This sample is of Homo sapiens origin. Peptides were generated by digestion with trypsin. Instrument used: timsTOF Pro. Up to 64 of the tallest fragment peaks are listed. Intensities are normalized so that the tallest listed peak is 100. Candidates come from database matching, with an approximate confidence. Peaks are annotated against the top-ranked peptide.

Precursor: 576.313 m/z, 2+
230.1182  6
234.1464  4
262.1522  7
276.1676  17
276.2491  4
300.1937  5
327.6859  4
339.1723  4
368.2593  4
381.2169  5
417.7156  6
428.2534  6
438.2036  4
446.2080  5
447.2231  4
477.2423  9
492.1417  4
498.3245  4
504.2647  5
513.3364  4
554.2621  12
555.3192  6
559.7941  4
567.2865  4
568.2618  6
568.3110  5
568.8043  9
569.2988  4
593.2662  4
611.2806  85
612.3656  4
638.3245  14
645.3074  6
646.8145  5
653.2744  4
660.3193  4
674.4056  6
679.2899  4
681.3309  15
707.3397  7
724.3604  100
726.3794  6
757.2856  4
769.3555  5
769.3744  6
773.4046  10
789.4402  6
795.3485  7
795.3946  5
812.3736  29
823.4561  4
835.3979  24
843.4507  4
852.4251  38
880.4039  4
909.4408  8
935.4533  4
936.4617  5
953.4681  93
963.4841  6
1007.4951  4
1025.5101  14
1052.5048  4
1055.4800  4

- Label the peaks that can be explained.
  724.3604 -> y6, 953.4681 -> y8, 611.2806 -> y5, 852.4251 -> y7, 835.3979 -> y7-NH3, 276.1676 -> y2, 554.2621 -> y4, 477.2423 -> y8++, 707.3397 -> y6-NH3, 428.2534 -> b4, 417.7156 -> y7-H2O++, 300.1937 -> b3, 935.4533 -> y8-H2O, 593.2662 -> y5-H2O

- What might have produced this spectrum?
  VVTQLGYDTR - 99%

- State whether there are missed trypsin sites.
  There are none.

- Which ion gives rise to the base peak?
  The peak at m/z 724.3604 comes from y6, that is, the last 6 residues (LGYDTR), charge 1+.

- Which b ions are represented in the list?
  b3 and b4.